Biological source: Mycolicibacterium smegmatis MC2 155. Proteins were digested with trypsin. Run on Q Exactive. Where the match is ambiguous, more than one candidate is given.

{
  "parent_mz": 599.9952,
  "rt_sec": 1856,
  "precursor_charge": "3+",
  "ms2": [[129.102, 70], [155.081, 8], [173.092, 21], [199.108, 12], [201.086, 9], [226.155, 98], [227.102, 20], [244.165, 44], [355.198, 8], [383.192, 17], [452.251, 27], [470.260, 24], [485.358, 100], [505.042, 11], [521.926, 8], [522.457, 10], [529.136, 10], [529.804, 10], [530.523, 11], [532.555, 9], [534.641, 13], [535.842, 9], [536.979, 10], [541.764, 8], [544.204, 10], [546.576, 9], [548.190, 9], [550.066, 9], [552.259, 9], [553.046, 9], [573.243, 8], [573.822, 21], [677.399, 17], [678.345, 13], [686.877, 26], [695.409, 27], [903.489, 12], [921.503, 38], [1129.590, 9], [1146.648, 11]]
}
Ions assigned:
- 226.155: y2-H2O
- 129.102: y1-H2O
- 244.165: y2
- 921.503: y8
- 695.409: y6
- 452.251: y4-H2O
- 686.877: y12++
- 470.260: y4
- 573.822: y10++
- 173.092: a2
- 677.399: y6-H2O
- 678.345: internal PEPKPE
- 903.489: y8-H2O
- 1146.648: y10
- 201.086: b2
- 355.198: y3-H2O
Best hit: AEPKPEPKPEPKPEPK [very likely, 90%]
PTMs: none; Error: -1.9 ppm; Bond coverage: 7 of 15; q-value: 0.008; Protein: Dihydrolipoamide acetyltransferase component of pyruvate dehydrogenase complex (sucB, I7GD73); Protein's organism: Mycolicibacterium smegmatis; Precursor neutral mass: 1796.964 Da